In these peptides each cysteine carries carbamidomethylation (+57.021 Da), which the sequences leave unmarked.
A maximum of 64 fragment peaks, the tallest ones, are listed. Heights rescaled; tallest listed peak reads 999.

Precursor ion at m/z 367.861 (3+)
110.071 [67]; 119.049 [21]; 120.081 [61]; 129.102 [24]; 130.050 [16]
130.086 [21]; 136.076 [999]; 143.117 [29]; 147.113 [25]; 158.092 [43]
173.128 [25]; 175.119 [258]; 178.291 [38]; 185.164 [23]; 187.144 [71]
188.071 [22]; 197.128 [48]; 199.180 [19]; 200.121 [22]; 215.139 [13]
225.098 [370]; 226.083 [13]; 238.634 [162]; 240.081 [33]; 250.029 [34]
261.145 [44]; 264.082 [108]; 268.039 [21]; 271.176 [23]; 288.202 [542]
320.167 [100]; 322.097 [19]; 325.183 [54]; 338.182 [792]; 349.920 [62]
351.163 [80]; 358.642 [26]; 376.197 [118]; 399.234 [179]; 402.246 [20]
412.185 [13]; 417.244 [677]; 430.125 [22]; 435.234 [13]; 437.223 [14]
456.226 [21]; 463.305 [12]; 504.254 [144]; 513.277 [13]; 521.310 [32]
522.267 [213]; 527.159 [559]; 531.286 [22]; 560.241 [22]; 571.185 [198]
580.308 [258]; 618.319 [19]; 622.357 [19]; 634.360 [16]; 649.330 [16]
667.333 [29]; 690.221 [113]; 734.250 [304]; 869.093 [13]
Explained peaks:
175.119	y1+ +R
288.202	y2+ +L
417.244	y3+ +E
580.308	y4+ +Y
667.333	y5+ +S
225.098	b2+ +SH
338.182	b3+ +L
435.234	b4+ +P
522.267	b5+ +S
158.092	y1-NH3+
271.176	y2-NH3+
399.234	y3-H2O+
200.121	y3-H2O++
649.330	y5-H2O+
504.254	b5-H2O+
110.071	immonium H
136.076	immonium Y
Candidates:
  SHLPSYELR | confident, 99%
Monoisotopic mass: 1100.5615 Da
Explained intensity: 63%
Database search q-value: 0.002
Termini: one end was not made by the enzyme

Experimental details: The sample was taken from Mus musculus. Short-term expanded CD4+ T cells were lysed in n-dodecyl-β-maltoside buffer. Affinity purification was on Strep-Tactin beads with D-biotin elution, then tryptic digestion. Analysis was on an Orbitrap Fusion Lumos using DDA HCD for the spectral library and SWATH-MS for quantification. Sample details: material: CD4+ effector T cells; extract: Strep-Tactin affinity purification of PD-1 complexes. Digestion was done with trypsin. MS instrument: Orbitrap Fusion Lumos. Multiply charged fragments may be listed at their singly charged m/z, since the data were charge-deconvoluted.